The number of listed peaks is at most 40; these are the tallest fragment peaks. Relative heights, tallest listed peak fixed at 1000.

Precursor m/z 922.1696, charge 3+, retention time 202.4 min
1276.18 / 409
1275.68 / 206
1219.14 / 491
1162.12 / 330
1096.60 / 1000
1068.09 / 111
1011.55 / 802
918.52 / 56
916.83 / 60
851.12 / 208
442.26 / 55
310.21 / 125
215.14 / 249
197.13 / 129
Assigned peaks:
* 918.52 = y17^2
* 1011.55 = y19^2 +GE
* 1068.09 = y20^2 +L
* 1096.60 = y21^2 +G
* 1162.12 = y22^2 +M
* 1219.14 = y23^2 +N
* 1275.68 = y24^2 +L
* 215.14 = b2 +IT
* 442.26 = b4 +LN
* 197.13 = b2-18
* 310.21 = b3-18
* 1276.18 = y24^2+i
Potential peptides: {"ITLNMGLGEAIGDKKVIEHAVADLEK": "highly likely, 90%"}
Modified residues: none
Elemental formula: C121H206N32O39S
Error: +1.0 ppm
Bonds covered: 7 of 25
Source protein: Large ribosomal subunit protein uL5 (rplE, Q88QM3)
Location: 34-59
Protein's organism: Pseudomonas putida
Precursor neutral mass: 2763.487 Da

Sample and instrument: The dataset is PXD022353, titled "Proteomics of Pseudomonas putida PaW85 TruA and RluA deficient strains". Species: Pseudomonas putida KT2440. Conditions of this sample: strain: PaW85 (KT2440 isogenic); material: whole cells; genotype: wild type; medium: M9 glucose + casamino acids; time: mid-log phase. Proteolytic enzyme: trypsin. Analysis was carried out on LTQ Orbitrap XL.